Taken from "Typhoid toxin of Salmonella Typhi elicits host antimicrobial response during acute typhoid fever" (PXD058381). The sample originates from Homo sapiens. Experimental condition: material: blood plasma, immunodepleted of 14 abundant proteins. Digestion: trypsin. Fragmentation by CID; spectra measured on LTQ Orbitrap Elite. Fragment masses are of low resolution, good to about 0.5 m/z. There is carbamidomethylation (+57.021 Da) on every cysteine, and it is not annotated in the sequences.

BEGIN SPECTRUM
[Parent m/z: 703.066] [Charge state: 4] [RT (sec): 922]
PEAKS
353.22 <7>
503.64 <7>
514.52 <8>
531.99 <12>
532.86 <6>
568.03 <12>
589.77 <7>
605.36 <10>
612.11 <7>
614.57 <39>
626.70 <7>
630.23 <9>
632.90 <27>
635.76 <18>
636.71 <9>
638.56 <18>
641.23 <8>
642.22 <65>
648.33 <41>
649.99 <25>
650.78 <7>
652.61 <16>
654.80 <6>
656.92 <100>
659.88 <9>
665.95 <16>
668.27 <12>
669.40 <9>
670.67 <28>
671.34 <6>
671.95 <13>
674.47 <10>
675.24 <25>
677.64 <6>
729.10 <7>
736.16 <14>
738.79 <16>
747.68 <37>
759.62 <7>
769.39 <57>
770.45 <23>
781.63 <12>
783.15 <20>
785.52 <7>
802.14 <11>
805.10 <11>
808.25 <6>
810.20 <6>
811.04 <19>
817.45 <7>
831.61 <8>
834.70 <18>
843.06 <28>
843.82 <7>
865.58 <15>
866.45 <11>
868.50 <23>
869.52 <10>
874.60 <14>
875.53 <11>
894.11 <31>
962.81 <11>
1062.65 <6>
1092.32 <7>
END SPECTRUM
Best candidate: EGPPSEHSGTEHASASAN(+0.98)GHVSYSAVSR, likely
Matched peaks: 353.22 is a4, 531.99 is y10^2, 648.33 is b20^3, 668.27 is y13^2, 747.68 is y15^2, 769.39 is y7, 770.45 is y7 M+1, 781.63 is b16^2 or y23^3, 783.15 is y16^2, 865.58 is b18-H2O^2, 868.50 is y8, 869.52 is y8 M+1, 874.60 is b18^2, 894.11 is y27^3 or b19-H2O^2, 1062.65 is y10